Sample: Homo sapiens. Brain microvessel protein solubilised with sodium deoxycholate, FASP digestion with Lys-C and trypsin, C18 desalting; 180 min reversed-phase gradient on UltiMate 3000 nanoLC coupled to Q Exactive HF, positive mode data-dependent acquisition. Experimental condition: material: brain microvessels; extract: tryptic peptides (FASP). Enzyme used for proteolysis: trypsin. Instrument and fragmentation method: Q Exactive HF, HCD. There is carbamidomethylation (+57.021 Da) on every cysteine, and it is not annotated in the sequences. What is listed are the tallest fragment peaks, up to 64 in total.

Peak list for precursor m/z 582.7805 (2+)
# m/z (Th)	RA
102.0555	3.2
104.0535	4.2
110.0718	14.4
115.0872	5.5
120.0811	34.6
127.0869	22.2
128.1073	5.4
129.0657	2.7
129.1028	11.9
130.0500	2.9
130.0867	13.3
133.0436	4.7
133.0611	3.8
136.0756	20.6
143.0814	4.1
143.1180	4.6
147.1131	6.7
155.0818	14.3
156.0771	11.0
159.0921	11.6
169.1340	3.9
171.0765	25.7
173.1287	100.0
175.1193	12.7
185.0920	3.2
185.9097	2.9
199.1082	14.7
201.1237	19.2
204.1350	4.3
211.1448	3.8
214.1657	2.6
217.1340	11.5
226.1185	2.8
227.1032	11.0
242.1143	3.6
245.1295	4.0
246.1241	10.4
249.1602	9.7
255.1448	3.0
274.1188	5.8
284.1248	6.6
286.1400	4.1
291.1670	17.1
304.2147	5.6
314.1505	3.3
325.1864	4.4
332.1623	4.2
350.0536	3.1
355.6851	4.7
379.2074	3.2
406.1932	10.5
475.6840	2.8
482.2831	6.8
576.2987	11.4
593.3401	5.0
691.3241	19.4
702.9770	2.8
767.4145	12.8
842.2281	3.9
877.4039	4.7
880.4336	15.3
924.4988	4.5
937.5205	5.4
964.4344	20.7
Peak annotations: {"a2": 173.1287, "y9": 964.4344, "y7": 691.3241, "b2": 201.1237, "y3": 291.1670, "y1-NH3": 130.0867, "y1-H2O": 129.1028, "imm(W)": 159.0921, "y6": 576.2987, "y4": 406.1932, "y1": 147.1131, "y8": 877.4039, "y2": 204.1350, "DGL internal": 286.1400}
Peptide: SISWDGLDSGK
Confidence: 99%
Monoisotopic mass: 1163.5459 Da
Mass error: +0.5 ppm
Share of listed intensity explained: 40%
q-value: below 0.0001
Protein's organism: Homo sapiens
Observed mass: 1163.546 Da
Cleavage: one end was not made by the enzyme
Order not shown by the fragments: S1-I2, G6-L7